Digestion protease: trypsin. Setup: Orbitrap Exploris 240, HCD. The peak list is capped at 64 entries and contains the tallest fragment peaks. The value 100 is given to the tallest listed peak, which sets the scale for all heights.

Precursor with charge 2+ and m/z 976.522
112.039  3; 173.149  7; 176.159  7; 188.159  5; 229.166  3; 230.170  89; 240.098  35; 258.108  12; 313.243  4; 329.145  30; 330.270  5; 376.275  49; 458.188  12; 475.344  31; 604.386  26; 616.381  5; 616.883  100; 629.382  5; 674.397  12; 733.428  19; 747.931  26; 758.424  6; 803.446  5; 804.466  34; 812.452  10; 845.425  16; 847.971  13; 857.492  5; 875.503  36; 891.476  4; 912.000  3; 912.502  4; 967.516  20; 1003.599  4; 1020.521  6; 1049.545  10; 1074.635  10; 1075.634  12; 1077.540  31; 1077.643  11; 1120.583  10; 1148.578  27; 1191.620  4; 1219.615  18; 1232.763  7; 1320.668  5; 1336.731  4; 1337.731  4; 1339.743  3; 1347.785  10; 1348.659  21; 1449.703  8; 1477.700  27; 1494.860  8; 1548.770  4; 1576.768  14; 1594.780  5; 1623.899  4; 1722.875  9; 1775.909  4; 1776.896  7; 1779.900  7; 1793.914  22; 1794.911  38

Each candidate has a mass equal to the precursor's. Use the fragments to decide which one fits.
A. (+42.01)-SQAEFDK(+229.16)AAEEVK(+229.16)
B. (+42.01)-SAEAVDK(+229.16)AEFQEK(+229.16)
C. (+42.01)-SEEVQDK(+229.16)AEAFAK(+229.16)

The answer is (+42.01)-SQAEFDK(+229.16)AAEEVK(+229.16), option A. Matching b and y ions: 25 for A, 3 for B and 4 for C.

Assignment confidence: firm, 99%
Peak annotations: whole tag (230.170), b2-H2O (240.098), b2 (258.108), b3 (329.145), y1 (376.275), b4 (458.188), y2 (475.344), y3 (604.386), y7²⁺ (616.883), int K(+229.16)AAE (629.382), y8²⁺ (674.397), y4 (733.428), y9²⁺ (747.931), y10-H2O²⁺ (803.446), y5 (804.466), y10²⁺ (812.452), y11²⁺ (847.971), y6-H2O (857.492), y6 (875.503), y12²⁺ (912.000), y12²⁺ iso1 (912.502), precursor-H2O²⁺ (967.516), a7 (1049.545), b7 (1077.540), a8 (1120.583), b8 (1148.578), a9 (1191.620), b9 (1219.615), y7 (1232.763), a10 (1320.668), y8 (1347.785), b10 (1348.659), a11 (1449.703), b11 (1477.700), y9 (1494.860), a12 (1548.770), b12 (1576.768), y10 (1623.899)